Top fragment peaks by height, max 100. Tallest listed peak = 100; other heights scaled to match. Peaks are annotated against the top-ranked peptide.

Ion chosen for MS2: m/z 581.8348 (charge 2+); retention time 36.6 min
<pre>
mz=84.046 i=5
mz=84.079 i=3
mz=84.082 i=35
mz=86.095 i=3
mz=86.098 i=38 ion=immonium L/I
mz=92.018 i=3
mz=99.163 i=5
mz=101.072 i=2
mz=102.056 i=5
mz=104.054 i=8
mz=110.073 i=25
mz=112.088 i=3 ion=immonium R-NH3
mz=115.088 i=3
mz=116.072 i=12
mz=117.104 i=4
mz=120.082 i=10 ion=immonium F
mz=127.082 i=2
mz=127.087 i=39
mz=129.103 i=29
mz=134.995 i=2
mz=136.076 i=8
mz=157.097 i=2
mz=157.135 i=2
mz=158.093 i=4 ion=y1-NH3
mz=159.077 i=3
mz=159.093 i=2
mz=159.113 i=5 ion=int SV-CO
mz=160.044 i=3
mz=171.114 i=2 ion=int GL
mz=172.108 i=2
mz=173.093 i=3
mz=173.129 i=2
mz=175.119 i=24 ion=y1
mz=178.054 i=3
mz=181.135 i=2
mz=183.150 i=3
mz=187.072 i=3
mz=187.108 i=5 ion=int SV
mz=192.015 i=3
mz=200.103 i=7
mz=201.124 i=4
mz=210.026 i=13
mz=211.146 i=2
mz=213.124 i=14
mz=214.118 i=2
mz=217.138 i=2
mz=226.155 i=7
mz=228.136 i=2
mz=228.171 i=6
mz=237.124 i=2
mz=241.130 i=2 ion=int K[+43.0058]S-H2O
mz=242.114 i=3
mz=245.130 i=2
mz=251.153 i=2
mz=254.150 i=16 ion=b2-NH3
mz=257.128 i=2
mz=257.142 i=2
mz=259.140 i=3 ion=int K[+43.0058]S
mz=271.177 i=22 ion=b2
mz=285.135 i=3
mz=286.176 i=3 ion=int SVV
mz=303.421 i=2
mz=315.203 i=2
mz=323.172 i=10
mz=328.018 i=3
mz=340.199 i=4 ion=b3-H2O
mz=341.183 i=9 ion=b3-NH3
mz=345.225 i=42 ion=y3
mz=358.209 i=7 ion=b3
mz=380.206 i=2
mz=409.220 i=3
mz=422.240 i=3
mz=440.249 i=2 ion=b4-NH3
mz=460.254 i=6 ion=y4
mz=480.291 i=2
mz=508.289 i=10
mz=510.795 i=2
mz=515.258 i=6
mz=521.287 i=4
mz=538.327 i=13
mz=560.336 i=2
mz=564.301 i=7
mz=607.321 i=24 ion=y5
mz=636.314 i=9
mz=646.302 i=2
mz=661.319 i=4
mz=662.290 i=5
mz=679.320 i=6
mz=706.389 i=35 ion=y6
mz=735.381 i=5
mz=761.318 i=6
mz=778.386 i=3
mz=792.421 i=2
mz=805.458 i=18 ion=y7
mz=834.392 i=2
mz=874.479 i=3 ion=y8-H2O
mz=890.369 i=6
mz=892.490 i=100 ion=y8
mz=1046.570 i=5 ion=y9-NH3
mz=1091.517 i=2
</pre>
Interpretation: VK[+43.0058]SVVFDGLR (65%) / [+43.0058]-VKSVVFDGLR (20%)
The fragments leave the site open.
Protein's organism: Candidatus Nitrospira
Observed mass: 1161.655 Da

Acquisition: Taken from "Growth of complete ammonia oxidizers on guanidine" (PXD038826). Derived from Candidatus Nitrospira inopinata. Protease used: trypsin. Data were collected with HCD fragmentation on Q Exactive HF.